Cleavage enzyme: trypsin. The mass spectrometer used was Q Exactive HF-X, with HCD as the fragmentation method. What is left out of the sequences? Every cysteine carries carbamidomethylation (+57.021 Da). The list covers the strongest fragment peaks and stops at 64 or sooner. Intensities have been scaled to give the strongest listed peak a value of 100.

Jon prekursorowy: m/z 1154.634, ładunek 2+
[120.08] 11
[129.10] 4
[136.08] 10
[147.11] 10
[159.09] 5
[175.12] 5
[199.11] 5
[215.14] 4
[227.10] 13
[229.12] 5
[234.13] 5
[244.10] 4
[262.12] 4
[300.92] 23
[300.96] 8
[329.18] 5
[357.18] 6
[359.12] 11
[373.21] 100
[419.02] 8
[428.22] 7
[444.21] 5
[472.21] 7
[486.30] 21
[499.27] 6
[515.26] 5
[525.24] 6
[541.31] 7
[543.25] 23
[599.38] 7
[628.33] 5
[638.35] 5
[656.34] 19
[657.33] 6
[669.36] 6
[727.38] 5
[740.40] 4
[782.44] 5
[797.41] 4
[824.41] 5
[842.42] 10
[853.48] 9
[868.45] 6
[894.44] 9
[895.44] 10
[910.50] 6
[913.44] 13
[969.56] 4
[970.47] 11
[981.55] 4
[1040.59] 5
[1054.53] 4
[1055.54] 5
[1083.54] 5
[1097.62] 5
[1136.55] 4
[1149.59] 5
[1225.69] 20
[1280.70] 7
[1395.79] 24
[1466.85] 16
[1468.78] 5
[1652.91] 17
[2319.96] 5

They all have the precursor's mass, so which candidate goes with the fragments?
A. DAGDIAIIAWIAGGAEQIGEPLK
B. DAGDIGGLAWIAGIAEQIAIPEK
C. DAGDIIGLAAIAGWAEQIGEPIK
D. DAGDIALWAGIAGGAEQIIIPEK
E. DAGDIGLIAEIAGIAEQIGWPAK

Choice D (DAGDIALWAGIAGGAEQIIIPEK).

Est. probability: 0.99
What each peak is: 147.11 y_1; 373.21 y_3; 486.30 y_4; 599.38 y_5; 969.56 y_8; 1040.59 y_9; 1097.62 y_10; 1225.69 y_12; 1395.79 y_14; 1466.85 y_15; 1652.91 y_16; 244.10 b_3; 359.12 b_4; 472.21 b_5; 543.25 b_6; 656.34 b_7; 842.42 b_8; 913.44 b_9; 970.47 b_10; 1083.54 b_11; 129.10 y_1-H2O; 910.50 y_18-NH3^2+; 525.24 b_6-H2O; 824.41 b_8-H2O; 895.44 b_9-H2O; 444.21 a_5; 515.26 a_6; 628.33 a_7; 199.11 PE-CO internal; 227.10 PE internal; 229.12 DI internal; 357.18 AGDI internal; 159.09 W immonium